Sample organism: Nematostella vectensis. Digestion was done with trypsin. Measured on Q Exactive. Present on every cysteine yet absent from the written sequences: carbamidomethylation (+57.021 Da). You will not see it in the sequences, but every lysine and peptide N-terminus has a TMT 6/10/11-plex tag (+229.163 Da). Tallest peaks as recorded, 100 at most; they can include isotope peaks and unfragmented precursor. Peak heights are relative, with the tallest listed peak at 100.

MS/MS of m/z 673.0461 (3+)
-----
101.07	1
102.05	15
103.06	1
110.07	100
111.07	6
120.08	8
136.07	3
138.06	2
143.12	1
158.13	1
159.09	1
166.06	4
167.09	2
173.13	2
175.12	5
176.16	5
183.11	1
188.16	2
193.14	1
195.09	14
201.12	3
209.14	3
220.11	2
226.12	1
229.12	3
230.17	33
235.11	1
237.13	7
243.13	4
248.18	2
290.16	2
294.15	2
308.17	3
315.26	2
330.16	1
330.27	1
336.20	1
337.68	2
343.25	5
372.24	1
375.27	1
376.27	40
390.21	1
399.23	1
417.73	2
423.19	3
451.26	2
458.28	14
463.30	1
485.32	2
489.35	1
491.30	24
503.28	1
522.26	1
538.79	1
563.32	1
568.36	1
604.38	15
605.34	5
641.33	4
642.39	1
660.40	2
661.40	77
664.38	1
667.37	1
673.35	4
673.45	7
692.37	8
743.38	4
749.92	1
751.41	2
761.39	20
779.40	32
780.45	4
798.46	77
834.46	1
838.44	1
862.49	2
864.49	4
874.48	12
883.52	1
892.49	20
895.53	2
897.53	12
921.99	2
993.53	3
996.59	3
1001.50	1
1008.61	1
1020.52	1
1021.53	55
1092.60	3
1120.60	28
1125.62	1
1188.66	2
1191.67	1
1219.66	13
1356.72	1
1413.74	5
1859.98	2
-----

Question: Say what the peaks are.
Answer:
- immonium H, 110.07
- y4, 661.40
- y5, 798.46
- b7, 1021.53
- y1, 376.27
- tag ion, 230.17
- b5, 779.40
- b8, 1120.60
- y2, 491.30
- b6, 892.49
- b5-H2O, 761.39
- immonium E, 102.05
- y3, 604.38
- b2, 458.28
- HG internal, 195.09
- b9, 1219.66
- b6-H2O, 874.48
- y6, 897.53
- immonium F, 120.08
- b4, 692.37
- VH internal, 237.13
- immonium H iso1, 111.07
- b1, 343.25
- b11, 1413.74
- b3, 605.34
- y5-H2O, 780.45
- a6, 864.49
- IE internal, 243.13
- a7, 993.53
- VH-CO internal, 209.14
- HGI internal, 308.17
- a8, 1092.60
- SI internal, 201.12
- HGID internal, 423.19
- EV internal, 229.12
- y7, 996.59
- a1, 315.26
- VHG internal, 294.15
- a5, 751.41
- SI-CO internal, 173.13
- HG-CO internal, 167.09
- immonium E iso1, 103.06
- b10, 1356.72
- SIE internal, 330.16
- VVH internal, 336.20
- a9, 1191.67
- SI-H2O internal, 183.11
- a4, 664.38
- FS internal, 235.11
- y8²⁺, 563.32

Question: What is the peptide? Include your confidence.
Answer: IDFSSIEVVHGIDK (99%)

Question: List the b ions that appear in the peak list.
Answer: b1, b2, b3, b4, b5, b6, b7, b8, b9, b10 and b11.

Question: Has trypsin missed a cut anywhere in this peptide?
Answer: The peptide contains none.

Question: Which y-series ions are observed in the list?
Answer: y1, y2, y3, y4, y5, y6, y7 and y8.